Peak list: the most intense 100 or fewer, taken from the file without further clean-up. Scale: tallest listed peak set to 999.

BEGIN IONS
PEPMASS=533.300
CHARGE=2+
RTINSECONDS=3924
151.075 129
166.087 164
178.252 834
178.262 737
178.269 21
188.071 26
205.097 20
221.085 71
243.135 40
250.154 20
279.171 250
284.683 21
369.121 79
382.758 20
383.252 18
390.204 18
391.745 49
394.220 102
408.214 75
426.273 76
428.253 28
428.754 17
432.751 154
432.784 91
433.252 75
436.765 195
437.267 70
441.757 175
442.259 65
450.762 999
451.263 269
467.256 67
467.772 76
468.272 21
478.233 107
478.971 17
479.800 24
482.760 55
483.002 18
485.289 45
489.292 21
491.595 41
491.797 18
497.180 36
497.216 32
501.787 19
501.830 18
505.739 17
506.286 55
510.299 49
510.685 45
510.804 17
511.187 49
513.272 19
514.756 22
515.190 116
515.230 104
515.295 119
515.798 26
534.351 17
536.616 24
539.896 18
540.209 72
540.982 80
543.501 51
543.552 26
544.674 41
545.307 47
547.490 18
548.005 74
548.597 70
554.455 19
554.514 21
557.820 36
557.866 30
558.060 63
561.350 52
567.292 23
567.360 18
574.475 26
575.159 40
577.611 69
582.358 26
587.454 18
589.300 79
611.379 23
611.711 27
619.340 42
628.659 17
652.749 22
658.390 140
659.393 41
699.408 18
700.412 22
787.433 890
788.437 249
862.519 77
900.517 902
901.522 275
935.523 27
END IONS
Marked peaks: y1 +F at 166.087; y2 +L at 279.171; y3 +E at 408.214; b5 at 545.307; b6 +L at 658.390; b7 +E at 787.433; b7²⁺ at 394.220; b8 +L at 900.517; b8²⁺ at 450.762; y3-H2O at 390.204; b8-H2O²⁺ at 441.757; internal LE at 243.135; b8-H2O²⁺ isotope at 442.259; b8²⁺ isotope at 451.263; b6 isotope at 659.393; b7 isotope at 788.437; b8 isotope at 901.522
What it could be:
* RSISTLELF, probability 0.99
Modified residues: none
Elemental formula: C48H80N12O15
Theoretical neutral mass: 1064.5866 Da
Cleavages seen: 4 of 8
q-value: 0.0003
Protein match: Leucine-rich repeat-containing protein 41 (LRRC41, Q15345)
Position in protein: 460-468
Precursor neutral mass: 1064.585 Da
Order not shown by the fragments: R1-T5

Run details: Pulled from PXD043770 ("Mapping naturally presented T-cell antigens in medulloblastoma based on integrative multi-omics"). Source species: Homo sapiens. Conditions of this sample: material: brain tumor tissue; clinical group: medulloblastoma; extract: HLA class I immunoprecipitation (W6/32). No enzymatic digestion preceded the measurement of these peptides. The mass spectrometer used was Orbitrap Fusion Lumos, with CID as the fragmentation method.